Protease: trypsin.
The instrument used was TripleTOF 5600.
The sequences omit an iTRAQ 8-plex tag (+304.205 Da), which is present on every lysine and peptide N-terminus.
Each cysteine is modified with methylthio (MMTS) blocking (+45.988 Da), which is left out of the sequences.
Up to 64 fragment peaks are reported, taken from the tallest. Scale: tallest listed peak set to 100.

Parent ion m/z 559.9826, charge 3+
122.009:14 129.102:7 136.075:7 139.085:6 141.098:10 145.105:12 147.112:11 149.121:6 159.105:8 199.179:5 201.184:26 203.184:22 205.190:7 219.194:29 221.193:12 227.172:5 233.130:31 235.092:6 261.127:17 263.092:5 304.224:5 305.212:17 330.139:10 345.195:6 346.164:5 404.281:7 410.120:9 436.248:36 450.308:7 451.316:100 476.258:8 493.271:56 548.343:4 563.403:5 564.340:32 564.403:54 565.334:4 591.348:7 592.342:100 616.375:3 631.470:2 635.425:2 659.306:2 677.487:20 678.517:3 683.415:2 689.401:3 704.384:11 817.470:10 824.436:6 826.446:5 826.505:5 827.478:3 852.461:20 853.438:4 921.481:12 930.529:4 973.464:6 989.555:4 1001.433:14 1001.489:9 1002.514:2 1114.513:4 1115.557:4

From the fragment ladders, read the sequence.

Precursor: m/z 559.9826; charge: 3+; neutral mass: 1676.926 Da.

Take water plus a proton (19.018) as the start and read the y series from the C-terminus:
y1 451.316: +432.298 = K(+304.21)
y2 564.403: +113.087 = L/I
y3 677.487: +113.084 = L/I
y5 989.555: +312.068 = possibly C(+45.99) + Y (order not shown)
Delta mass, final y ion to intact peptide (MH+): 688.38 = residues not identified by this step

We read the b series from the N-terminus, starting from a proton (1.007):
b1 436.248: +435.241 = M with the terminal +304.21
b2 493.271: +57.023 = G
b3 592.342: +99.071 = V
b4 689.401: +97.059 = P
b5 852.461: +163.060 = Y

The complement of y 677.487 lies 148.99 from b 852.461: C(+45.99)

Match: MGVPYCIIK, calculated mass 1676.928 Da. The ladders do not distinguish L from I.

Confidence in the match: almost certain
Peak labels: 451.316 is y1 | 564.403 is y2 | 677.487 is y3 | 989.555 is y5 | 436.248 is b1 | 493.271 is b2 | 592.342 is b3 | 689.401 is b4 | 852.461 is b5 | 564.340 is a3 | 410.120 is internal PYC | 136.075 is Imm-Y | 305.212 is cleaved tag